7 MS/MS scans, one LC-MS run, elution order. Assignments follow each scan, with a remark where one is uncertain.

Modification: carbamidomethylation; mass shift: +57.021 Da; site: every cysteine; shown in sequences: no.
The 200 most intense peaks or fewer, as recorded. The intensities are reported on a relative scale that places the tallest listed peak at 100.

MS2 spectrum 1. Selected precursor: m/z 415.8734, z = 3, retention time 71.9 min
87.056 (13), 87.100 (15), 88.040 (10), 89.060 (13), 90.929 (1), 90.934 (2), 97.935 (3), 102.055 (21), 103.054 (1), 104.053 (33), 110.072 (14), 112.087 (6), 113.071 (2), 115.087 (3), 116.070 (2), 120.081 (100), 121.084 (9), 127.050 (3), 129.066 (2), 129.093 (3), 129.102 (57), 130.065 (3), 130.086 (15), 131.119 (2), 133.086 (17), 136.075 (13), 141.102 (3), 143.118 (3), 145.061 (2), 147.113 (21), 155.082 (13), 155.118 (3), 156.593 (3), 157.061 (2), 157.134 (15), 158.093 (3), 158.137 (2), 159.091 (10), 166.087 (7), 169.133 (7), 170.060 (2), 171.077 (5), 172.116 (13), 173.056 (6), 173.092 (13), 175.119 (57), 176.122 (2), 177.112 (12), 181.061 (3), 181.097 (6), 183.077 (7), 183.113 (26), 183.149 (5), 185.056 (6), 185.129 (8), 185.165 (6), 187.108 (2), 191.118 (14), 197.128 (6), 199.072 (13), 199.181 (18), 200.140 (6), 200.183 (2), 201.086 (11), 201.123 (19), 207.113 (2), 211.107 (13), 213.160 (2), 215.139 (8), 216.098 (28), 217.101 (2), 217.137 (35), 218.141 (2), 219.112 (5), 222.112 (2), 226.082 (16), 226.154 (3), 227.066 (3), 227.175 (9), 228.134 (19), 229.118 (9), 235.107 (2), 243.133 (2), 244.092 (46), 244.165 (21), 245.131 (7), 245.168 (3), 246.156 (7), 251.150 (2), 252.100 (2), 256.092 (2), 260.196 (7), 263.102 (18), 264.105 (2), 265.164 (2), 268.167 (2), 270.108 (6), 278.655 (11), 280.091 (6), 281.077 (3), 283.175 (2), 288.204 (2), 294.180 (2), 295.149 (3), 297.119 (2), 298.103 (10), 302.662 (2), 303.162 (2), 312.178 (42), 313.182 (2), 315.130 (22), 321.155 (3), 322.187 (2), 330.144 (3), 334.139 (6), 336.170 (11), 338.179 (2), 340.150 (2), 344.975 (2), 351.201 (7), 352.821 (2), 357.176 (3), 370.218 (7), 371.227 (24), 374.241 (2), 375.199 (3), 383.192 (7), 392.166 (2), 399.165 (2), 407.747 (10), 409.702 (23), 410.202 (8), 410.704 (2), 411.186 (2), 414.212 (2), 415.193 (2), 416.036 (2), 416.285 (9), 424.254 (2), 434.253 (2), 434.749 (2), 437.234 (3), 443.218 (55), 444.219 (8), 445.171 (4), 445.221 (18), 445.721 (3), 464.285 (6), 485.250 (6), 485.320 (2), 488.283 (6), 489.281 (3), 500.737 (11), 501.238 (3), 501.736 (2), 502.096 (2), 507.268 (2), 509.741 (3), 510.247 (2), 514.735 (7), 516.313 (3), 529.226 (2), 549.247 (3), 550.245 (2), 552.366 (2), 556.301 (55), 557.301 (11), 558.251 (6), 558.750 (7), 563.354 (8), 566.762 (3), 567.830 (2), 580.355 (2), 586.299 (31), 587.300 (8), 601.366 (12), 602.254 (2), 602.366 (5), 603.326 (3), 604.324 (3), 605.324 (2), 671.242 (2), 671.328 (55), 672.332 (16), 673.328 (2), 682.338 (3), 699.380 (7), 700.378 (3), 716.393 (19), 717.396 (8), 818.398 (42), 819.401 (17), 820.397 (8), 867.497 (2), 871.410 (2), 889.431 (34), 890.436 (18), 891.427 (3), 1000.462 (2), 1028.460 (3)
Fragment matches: no ion series assigned
Match: no confident match

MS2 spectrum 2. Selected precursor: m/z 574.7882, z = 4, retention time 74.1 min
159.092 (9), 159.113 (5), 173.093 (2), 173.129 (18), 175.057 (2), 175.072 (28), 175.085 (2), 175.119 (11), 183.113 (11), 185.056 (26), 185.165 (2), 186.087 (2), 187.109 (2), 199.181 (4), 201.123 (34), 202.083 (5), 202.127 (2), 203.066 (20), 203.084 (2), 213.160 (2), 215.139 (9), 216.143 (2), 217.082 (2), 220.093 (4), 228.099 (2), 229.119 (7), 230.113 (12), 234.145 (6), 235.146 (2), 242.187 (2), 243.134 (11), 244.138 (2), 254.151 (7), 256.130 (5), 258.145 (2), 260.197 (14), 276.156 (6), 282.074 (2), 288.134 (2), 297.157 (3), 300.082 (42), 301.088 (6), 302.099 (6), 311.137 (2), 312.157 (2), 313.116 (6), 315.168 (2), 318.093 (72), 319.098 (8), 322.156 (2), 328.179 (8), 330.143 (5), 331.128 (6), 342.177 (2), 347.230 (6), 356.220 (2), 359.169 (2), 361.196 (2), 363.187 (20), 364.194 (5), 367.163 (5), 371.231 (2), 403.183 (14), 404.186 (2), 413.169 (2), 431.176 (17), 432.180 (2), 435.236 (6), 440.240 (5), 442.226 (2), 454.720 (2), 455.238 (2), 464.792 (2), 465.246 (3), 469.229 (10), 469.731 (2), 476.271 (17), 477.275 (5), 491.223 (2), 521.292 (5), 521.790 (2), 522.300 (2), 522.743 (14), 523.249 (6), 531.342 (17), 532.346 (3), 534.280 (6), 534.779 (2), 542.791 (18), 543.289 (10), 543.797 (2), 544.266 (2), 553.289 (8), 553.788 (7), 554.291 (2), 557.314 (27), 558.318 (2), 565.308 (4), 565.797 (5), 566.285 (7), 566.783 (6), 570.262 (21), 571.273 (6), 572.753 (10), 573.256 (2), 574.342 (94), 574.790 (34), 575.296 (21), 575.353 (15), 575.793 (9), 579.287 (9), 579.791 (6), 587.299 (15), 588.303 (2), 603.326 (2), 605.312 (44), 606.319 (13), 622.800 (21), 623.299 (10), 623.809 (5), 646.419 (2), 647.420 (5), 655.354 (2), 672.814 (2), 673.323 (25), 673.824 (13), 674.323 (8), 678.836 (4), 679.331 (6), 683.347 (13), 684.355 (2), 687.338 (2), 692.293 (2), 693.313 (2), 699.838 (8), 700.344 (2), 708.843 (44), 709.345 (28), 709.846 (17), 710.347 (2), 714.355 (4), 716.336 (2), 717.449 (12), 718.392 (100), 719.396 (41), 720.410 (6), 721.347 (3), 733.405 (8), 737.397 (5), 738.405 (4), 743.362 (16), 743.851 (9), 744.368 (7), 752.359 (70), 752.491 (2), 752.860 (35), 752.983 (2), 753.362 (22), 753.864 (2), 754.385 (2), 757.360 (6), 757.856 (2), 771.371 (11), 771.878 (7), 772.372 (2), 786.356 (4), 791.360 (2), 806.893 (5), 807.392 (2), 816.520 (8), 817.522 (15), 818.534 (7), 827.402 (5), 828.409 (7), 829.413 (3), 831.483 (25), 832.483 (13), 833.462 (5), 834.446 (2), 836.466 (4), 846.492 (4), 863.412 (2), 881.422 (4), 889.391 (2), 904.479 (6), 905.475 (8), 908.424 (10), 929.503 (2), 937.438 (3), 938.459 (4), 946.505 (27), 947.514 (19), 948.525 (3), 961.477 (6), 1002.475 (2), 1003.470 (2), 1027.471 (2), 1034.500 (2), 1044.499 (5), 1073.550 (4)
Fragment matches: 260.197 y2+; 455.238 y7++; 678.836 y10++; 714.355 y11++; 771.371 y12++; 806.893 y13++; 203.066 b2+; 359.169 b3+; 570.262 b5+; 683.347 b6+; 342.177 b6++; 754.385 b7+; 242.187 y2-H2O+; 185.056 b2-H2O+; 175.072 a2+; 655.354 a6+; 684.355 b6+ isotope; 771.878 y12++ isotope; 807.392 y13++ isotope
Match: N(deam)SRPNIANAFHYQDKYDLK at M+1, very low, 20%; else NSRPN(deam)IANAFHYQDKYDLK at M+1, very low, 15%

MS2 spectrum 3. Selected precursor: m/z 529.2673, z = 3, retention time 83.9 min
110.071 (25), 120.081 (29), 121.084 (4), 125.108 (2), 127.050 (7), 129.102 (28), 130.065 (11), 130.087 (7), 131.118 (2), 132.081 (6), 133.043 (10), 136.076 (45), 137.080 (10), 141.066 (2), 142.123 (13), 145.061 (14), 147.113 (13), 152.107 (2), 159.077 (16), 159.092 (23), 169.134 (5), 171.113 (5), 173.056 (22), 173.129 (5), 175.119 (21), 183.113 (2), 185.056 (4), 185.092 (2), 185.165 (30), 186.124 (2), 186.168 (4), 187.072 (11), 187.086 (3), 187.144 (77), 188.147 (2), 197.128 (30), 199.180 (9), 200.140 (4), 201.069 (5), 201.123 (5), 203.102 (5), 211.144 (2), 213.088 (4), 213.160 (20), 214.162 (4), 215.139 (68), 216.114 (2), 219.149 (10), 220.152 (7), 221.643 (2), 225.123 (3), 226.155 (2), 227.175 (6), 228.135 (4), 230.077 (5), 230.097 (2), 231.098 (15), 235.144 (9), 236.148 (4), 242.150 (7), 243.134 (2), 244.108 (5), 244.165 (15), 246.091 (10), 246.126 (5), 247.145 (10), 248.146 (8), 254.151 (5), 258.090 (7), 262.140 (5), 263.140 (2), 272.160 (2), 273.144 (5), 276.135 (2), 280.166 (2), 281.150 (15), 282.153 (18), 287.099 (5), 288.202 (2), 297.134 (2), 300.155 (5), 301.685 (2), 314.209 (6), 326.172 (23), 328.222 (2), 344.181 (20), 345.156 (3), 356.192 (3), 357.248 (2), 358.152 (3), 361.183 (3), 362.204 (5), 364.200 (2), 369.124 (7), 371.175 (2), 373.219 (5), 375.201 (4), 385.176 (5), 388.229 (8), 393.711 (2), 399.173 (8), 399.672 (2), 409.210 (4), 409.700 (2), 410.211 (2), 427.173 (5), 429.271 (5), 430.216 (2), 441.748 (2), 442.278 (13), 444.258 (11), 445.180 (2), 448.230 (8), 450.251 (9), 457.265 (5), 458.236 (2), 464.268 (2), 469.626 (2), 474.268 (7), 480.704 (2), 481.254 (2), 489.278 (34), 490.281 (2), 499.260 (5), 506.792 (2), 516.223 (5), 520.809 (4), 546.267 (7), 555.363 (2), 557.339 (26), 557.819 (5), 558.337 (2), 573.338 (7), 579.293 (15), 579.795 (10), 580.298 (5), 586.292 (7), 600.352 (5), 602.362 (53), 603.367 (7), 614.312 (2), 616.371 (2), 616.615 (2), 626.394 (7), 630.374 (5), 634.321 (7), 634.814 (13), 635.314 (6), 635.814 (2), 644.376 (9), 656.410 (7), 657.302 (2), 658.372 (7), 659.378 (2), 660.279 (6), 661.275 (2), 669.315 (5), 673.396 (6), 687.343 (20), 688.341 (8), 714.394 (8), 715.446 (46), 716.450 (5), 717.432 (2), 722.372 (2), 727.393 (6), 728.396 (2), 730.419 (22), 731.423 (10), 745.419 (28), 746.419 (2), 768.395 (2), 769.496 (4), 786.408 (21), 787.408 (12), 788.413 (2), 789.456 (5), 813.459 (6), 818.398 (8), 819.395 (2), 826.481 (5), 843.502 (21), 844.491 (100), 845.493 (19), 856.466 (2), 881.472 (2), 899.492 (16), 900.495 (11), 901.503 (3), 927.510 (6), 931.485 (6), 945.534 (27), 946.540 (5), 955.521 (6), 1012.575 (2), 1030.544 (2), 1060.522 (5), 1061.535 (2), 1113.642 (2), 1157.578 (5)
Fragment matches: 147.113 y1+; 262.140 y2+; 409.210 y3+; 546.267 y4+; 1060.522 y8+; 1157.578 y9+; 579.293 y9++; 187.072 b2+; 300.155 b3+; 129.102 y1-H2O+; 130.087 y1-NH3+; 657.302 y5-NH3+; 441.748 y7-H2O++; 634.321 y10-H2O++; 634.814 y10-NH3++; 159.077 a2+; 272.160 a3+; 110.071 imm. H; 120.081 imm. F; 133.043 imm. C(cam); 121.084 imm. F isotope; 410.211 y3+ isotope; 579.795 y9++ isotope; 580.298 y9++ 2nd isotope; 635.314 y10-NH3++ isotope; 635.814 y10-NH3++ 2nd isotope
Match: DAIQPCLLQHFDK at M+1, medium, 75%

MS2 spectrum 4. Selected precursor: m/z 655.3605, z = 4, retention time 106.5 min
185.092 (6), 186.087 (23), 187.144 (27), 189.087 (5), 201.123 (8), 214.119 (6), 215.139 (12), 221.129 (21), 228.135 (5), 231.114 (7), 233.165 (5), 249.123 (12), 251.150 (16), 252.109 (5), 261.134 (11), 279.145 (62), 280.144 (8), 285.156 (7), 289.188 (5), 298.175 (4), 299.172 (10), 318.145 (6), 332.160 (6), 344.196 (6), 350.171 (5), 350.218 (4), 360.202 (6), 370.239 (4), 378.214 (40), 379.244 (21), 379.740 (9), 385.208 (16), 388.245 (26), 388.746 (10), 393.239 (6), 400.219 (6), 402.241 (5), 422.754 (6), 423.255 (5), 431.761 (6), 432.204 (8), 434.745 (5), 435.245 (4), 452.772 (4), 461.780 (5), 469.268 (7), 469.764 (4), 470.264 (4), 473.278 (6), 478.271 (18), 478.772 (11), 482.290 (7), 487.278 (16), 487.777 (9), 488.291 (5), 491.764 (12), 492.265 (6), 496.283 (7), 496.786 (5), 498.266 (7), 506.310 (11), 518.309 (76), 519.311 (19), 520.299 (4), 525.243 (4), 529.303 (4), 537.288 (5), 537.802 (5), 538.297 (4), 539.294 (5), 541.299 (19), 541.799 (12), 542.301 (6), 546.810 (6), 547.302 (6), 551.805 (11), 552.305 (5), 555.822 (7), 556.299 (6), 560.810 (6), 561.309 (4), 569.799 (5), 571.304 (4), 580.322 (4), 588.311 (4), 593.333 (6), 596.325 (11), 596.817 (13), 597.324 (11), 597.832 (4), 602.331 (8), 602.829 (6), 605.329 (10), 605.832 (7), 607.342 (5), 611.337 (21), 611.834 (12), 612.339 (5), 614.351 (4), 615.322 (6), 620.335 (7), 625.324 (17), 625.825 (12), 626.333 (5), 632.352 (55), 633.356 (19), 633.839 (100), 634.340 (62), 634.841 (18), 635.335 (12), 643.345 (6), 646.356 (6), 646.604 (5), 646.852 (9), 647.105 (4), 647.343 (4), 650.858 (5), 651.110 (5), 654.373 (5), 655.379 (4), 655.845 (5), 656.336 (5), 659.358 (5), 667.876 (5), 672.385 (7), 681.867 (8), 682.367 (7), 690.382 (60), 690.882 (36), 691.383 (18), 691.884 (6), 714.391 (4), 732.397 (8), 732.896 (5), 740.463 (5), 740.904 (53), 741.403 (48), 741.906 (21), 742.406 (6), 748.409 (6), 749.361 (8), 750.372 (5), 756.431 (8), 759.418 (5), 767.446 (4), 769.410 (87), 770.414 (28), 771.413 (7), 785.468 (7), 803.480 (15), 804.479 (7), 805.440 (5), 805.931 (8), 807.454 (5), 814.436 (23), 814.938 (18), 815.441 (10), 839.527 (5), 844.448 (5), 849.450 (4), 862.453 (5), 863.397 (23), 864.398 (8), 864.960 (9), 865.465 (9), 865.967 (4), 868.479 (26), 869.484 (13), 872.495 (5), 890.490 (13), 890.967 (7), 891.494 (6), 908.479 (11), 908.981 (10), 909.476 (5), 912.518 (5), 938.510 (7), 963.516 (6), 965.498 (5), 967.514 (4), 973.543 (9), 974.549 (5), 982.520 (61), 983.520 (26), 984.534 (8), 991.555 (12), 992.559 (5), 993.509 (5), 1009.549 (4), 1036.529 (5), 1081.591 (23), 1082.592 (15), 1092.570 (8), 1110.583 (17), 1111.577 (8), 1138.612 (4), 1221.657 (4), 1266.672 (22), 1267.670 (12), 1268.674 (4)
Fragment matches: 518.309 y4+; 632.352 y5+; 769.410 y6+; 385.208 y6++; 868.479 y7+; 434.745 y7++; 982.520 y8+; 491.764 y8++; 1081.591 y9+; 541.299 y9++; 605.329 y10++; 1266.672 y11+; 633.839 y11++; 740.904 y13++; 814.436 y14++; 864.960 y15++; 908.479 y16++; 279.145 b2+; 378.214 b3+; 506.310 b4+; 803.480 b7+; 402.241 b7++; 991.555 b9+; 496.283 b9++; 620.335 b11++; 615.322 y5-NH3+; 965.498 y8-NH3+; 596.817 y10-NH3++; 625.324 y11-NH3++; 681.867 y12-NH3++; 732.397 y13-NH3++; 805.440 y14-H2O++; 805.931 y14-NH3++; 261.134 b2-H2O+; 360.202 b3-H2O+; 672.385 b6-H2O+; 785.468 b7-H2O+; 393.239 b7-H2O++; 872.495 b8-H2O+; 973.543 b9-H2O+; 487.278 b9-H2O++; 560.810 b10-H2O++; 1221.657 b11-H2O+; 611.337 b11-H2O++; 667.876 b12-H2O++; 251.150 a2+; 350.218 a3+; 650.858 prec-H2O++++; 651.110 prec-NH3++++; 185.092 PS internal; 186.087 GQ internal; 187.144 TL-CO internal; 189.087 ST internal; 201.123 SI internal; 214.119 VN internal; 215.139 TL internal; 221.129 TF-CO internal; 228.135 QV internal; 231.114 TF-H2O internal; 249.123 TF internal; 252.109 HN internal; 285.156 GQV internal; 298.175 PSI internal; 299.172 LGQ internal; 332.160 TFT-H2O internal; 344.196 PFV internal; 350.171 TFT internal; 400.219 TLGQ internal; 435.245 y7++ isotope; 487.777 b9-H2O++ isotope; 492.265 y8++ isotope; 496.786 b9++ isotope; 519.311 y4+ isotope; 541.799 y9++ isotope; 542.301 y9++ 2nd isotope; 561.309 b10-H2O++ isotope; 597.324 y10-NH3++ isotope; 605.832 y10++ isotope; 611.834 b11-H2O++ isotope; 612.339 b11-H2O++ 2nd isotope; 625.825 y11-NH3++ isotope; 633.356 y5+ isotope; 634.340 y11++ isotope; 634.841 y11++ 2nd isotope; 682.367 y12-NH3++ isotope; 732.896 y13-NH3++ isotope; 741.403 y13++ isotope; 741.906 y13++ 2nd isotope; 742.406 y13++ 3rd isotope; 770.414 y6+ isotope; 771.413 y6+ 2nd isotope; 804.479 b7+ isotope; 814.938 y14++ isotope; 815.441 y14++ 2nd isotope; 865.465 y15++ isotope; 865.967 y15++ 2nd isotope; 869.484 y7+ isotope; 908.981 y16++ isotope; 909.476 y16++ 2nd isotope; 974.549 b9-H2O+ isotope; 983.520 y8+ isotope; 992.559 b9+ isotope; 1082.592 y9+ isotope; 1267.670 y11+ isotope; 1268.674 y11+ 2nd isotope
Match: (fo)-LHVKPSISTFTLGQVNVHNPFVR, medium, 80%; else LHVK(fo)PSISTFTLGQVNVHNPFVR, very low, 5%
The site of the modification is ambiguous.

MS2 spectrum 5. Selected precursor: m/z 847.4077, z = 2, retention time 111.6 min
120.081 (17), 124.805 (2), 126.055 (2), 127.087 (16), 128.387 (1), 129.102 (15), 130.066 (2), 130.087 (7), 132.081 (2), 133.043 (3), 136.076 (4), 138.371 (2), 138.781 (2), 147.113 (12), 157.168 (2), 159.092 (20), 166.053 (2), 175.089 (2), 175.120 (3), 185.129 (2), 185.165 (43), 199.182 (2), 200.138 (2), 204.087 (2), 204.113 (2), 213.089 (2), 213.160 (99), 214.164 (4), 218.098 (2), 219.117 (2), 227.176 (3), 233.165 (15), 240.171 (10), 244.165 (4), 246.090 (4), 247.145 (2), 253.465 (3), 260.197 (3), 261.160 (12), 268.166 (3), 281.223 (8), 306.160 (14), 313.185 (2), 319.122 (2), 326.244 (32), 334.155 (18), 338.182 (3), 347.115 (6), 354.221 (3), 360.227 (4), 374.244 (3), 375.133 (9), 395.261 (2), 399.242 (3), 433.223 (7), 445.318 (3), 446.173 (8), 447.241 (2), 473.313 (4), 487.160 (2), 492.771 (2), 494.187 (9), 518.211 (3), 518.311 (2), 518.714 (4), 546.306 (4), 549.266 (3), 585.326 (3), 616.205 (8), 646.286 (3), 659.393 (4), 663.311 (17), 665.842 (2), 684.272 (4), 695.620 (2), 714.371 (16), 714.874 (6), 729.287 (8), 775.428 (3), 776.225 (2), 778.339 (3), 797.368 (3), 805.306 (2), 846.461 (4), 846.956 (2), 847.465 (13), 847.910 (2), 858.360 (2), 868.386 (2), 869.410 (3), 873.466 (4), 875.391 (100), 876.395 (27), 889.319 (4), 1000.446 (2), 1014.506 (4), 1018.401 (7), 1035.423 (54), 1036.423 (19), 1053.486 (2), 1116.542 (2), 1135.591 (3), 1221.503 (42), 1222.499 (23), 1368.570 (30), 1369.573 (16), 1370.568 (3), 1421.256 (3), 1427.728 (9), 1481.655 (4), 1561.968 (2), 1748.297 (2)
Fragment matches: 147.113 y1+; 260.197 y2+; 549.266 y4+; 663.311 y5+; 778.339 y6+; 875.391 y7+; 1035.423 y8+; 518.211 y8++; 1221.503 y9+; 1368.570 y10+; 1481.655 y11+; 213.160 b2+; 326.244 b3+; 473.313 b4+; 659.393 b5+; 129.102 y1-H2O+; 130.087 y1-NH3+; 646.286 y5-NH3+; 858.360 y7-NH3+; 1018.401 y8-NH3+; 185.165 a2+; 445.318 a4+; 199.182 LI-CO internal; 227.176 LI internal; 233.165 IF-CO internal; 261.160 IF internal; 306.160 FW-CO internal; 319.122 WC-CO internal; 334.155 FW internal; 347.115 WC internal; 374.244 LIF internal; 447.241 IFW internal; 487.160 CPDN internal; 494.187 FWC internal; 616.205 PDNCE internal; 729.287 PDNCEI internal; 120.081 imm. F; 133.043 imm. C(cam); 159.092 imm. W; 214.164 b2+ isotope; 876.395 y7+ isotope; 1036.423 y8+ isotope; 1222.499 y9+ isotope; 1369.573 y10+ isotope; 1370.568 y10+ 2nd isotope
Match: VLIFWCPDNCEIK, high, 99%

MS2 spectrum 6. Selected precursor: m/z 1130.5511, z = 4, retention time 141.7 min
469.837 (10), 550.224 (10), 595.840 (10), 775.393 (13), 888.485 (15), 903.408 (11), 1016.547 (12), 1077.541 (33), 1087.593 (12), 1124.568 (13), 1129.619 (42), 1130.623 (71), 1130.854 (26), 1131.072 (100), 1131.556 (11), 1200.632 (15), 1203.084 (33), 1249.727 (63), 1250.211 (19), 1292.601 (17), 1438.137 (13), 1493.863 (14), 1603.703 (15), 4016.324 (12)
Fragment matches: 775.393 y7+; 888.485 y8+; 1016.547 y9+; 1200.632 y22++; 1438.137 b25++
Match: YWTFHDRDVAPEGETLAETNANLDEITDLALQLQNETGVK at M+2, low, 55%

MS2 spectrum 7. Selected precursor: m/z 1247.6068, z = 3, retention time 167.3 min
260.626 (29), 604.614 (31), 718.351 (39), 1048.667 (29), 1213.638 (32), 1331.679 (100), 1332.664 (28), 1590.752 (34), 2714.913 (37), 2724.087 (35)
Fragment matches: 1331.679 y13+; 1590.752 y15+; 718.351 b6+; 1213.638 b10+
Match: YWGTPIPLWVSDDYQEVVCVGSVDELAELSGVR at M+2, low, 60%

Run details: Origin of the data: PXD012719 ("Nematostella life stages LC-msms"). The sample was obtained from Nematostella vectensis. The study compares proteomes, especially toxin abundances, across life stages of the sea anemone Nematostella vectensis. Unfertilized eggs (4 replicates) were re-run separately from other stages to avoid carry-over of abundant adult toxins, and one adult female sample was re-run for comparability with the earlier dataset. The peptides come from proteins digested with trypsin. Data were collected with HCD fragmentation on Q Exactive.